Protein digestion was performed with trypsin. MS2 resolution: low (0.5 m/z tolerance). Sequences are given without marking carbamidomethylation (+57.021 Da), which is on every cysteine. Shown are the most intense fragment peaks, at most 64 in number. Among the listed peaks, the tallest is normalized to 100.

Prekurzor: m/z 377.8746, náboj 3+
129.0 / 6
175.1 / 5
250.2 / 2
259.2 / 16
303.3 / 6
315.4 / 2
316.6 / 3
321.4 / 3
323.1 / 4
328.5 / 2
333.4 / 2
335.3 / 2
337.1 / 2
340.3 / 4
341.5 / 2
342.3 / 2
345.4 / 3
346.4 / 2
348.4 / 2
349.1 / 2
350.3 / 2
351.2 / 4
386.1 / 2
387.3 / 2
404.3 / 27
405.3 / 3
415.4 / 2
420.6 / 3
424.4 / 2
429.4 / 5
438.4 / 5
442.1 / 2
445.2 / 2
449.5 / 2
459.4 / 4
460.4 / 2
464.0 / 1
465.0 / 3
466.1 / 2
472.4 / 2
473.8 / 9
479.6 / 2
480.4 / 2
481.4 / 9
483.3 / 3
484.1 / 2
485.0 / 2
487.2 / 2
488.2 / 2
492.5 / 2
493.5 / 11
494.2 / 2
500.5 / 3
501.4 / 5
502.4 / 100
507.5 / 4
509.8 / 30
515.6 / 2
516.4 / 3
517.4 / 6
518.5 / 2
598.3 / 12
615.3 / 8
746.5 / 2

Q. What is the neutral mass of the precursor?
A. Applying (m/z − 1.00728) × 3 yields 1130.602 Da.

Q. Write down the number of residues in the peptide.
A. Peptide length = 10 residues.

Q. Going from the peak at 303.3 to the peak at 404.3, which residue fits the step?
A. With a residue mass of 101.0, threonine (T) matches the gap of 101.0.

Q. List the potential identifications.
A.
  KGAENDLTKR [secure]

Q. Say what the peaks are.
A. y1 = 175.1; y4^2+ = 259.2; y2 = 303.3; y3 = 404.3; y3 M+1 = 405.3; b8^2+ = 415.4; y7^2+ = 438.4; y8^2+ = 473.8; b5-17 = 483.3; y9-18^2+ = 493.5; y9^2+ = 502.4; y4 = 517.4; y4 M+1 = 518.5; b6-17 = 598.3; b6 = 615.3; y6 = 746.5

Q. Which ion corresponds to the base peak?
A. m/z 502.4 is due to y9^2+, that is, the last 9 residues (GAENDLTKR), charge 2+.

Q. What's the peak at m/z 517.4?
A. The signal at m/z 517.4 is annotated y4: the last 4 residues (LTKR), charge 1+.

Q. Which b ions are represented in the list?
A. b6 and b8.